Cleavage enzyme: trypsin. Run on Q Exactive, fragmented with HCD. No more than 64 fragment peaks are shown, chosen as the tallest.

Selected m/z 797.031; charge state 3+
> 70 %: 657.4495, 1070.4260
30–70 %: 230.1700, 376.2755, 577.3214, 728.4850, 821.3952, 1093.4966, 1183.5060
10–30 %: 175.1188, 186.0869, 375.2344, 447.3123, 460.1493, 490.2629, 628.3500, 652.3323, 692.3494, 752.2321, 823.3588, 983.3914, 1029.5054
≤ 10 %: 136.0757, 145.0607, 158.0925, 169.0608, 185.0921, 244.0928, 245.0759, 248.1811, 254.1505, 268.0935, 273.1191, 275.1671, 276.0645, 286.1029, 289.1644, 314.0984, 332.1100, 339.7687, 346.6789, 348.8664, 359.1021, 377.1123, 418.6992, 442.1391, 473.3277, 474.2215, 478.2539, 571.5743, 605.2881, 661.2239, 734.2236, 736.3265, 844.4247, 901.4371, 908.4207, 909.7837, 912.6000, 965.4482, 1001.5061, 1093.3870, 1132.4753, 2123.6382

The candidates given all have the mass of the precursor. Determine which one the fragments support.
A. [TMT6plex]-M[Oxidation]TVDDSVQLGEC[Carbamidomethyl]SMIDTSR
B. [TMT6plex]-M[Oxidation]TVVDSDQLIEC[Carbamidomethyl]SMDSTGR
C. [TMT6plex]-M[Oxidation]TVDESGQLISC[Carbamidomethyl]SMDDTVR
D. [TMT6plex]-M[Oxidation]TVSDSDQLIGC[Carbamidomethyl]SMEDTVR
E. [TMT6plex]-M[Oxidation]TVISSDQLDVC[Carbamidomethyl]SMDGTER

C

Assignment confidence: 0.99
Marked peaks: 1070.4260 -> y9; 230.1700 -> tag ion; 1093.4966 -> b8; 821.3952 -> b5; 1183.5060 -> y10; 577.3214 -> b3; 490.2629 -> y4; 692.3494 -> b4; 175.1188 -> y1; 823.3588 -> y7; 983.3914 -> y8; 375.2344 -> y3; 628.3500 -> b4-CH4SO; 1029.5054 -> b8-CH4SO; 186.0869 -> internal-GQ; 908.4207 -> b6; 273.1191 -> internal-SGQ; 605.2881 -> y5; 314.0984 -> internal-DES-H2O; 736.3265 -> y6; 844.4247 -> b6-CH4SO; 478.2539 -> b2; 158.0925 -> y1-NH3; 965.4482 -> b7; 145.0607 -> internal-SG; 245.0759 -> internal-DE; 332.1100 -> internal-DES